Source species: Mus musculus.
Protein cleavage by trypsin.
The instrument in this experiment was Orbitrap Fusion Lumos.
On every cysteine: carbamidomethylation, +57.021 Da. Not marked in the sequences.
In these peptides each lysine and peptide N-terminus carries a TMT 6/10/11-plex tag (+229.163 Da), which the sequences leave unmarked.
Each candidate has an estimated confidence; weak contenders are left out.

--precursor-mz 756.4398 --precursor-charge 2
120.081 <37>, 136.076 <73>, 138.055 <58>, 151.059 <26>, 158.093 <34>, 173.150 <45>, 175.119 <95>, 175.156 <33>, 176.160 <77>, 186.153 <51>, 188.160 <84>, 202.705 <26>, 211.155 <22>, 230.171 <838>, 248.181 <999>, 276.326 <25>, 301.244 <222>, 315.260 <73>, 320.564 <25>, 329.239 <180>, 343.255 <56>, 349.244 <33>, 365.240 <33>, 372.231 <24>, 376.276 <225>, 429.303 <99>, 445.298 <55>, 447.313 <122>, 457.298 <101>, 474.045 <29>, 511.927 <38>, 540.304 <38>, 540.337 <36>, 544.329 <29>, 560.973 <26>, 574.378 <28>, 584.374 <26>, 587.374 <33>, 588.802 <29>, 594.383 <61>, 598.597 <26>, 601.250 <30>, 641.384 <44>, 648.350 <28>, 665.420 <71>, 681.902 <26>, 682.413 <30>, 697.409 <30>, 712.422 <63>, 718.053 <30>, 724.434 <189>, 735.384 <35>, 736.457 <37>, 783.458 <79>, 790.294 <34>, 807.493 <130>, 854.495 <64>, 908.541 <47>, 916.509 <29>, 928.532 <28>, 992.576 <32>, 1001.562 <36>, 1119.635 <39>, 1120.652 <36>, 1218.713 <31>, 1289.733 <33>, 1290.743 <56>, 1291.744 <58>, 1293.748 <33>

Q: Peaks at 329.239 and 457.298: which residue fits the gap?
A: Measured gap 128.059 versus residue mass 128.059: a match to glutamine (Q).

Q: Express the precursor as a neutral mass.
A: Evaluating 2 × (m/z − 1.00728) gives 1510.865 Da.

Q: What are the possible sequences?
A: {"VQM[+15.9949]TAAAFAK": "almost certain"}

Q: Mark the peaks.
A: 120.081 -> Imm-F, 230.171 -> whole tag, 301.244 -> a1, 329.239 -> b1, 376.276 -> y1, 429.303 -> a2, 447.313 -> y2, 457.298 -> b2, 540.337 -> b3-CH4SO, 594.383 -> y3, 641.384 -> b4-CH4SO, 665.420 -> y4, 712.422 -> b5-CH4SO, 724.434 -> precursor-CH4SO^2, 736.457 -> y5, 783.458 -> b6-CH4SO, 807.493 -> y6, 854.495 -> b7-CH4SO, 908.541 -> y7, 1001.562 -> b8-CH4SO, 1119.635 -> y9-CH4SO